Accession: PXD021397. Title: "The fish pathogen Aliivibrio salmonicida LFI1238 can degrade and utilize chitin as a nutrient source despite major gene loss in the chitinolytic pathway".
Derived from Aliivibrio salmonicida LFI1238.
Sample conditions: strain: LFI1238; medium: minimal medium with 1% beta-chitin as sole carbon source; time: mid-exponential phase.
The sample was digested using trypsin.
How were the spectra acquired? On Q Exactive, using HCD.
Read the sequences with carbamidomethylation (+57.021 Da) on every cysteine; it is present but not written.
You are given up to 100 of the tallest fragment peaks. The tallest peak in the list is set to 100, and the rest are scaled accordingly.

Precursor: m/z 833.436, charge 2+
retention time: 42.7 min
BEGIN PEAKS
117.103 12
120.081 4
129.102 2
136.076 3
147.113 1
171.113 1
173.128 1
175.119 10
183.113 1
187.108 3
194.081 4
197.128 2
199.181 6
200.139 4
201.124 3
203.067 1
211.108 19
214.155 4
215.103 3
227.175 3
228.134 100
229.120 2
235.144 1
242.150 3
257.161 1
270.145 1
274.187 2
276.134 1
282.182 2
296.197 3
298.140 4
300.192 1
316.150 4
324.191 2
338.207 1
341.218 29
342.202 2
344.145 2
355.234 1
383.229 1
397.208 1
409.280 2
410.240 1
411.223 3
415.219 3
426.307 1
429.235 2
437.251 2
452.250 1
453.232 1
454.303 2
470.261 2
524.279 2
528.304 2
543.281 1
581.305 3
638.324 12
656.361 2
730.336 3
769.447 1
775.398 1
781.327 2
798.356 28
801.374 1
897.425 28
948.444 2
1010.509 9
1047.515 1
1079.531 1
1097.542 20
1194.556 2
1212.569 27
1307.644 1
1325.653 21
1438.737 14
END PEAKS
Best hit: VQIIDSLVCGGSYVR
Confidence in the match: near certain, 99%
Modifications: only the fixed ones | Formula: C72H120N20O23S | Calculated monoisotopic mass: 1664.8556 Da | Cleavages seen: 13 of 14 | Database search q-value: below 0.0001 | From protein: Glucose-1-phosphate adenylyltransferase (glgC, B6EQL6) | Protein positions: 320-334 | Taxon: Aliivibrio salmonicida | Neutral mass: 1664.857 Da | Order not shown by the fragments: V1-Q2
Peak annotations: 175.119 -> y_1; 274.187 -> y_2; 437.251 -> y_3; 524.279 -> y_4; 581.305 -> y_5; 638.324 -> y_6; 798.356 -> y_7; 897.425 -> y_8; 1010.509 -> y_9; 1097.542 -> y_10; 1212.569 -> y_11; 1325.653 -> y_12; 1438.737 -> y_13; 228.134 -> b_2; 341.218 -> b_3; 454.303 -> b_4; 656.361 -> b_6; 769.447 -> b_7; 257.161 -> y_2-NH3; 781.327 -> y_7-NH3; 1079.531 -> y_10-H2O; 1194.556 -> y_11-H2O; 1307.644 -> y_12-H2O; 211.108 -> b_2-NH3; 324.191 -> b_3-NH3; 200.139 -> a_2; 426.307 -> a_4; 173.128 -> SL-CO internal; 183.113 -> SL-H2O internal; 199.181 -> II-CO internal; 201.124 -> SL internal; 203.067 -> DS internal; 214.155 -> QI-CO internal; 227.175 -> II internal; 229.120 -> ID internal; 242.150 -> QI internal; 282.182 -> SLV-H2O internal; 298.140 -> IDS-H2O internal; 300.192 -> SLV internal; 316.150 -> IDS internal; 342.202 -> IID internal; 355.234 -> QII internal; 415.219 -> DSLV internal; 429.235 -> IIDS internal; 470.261 -> QIID internal; 136.076 -> imm(Y)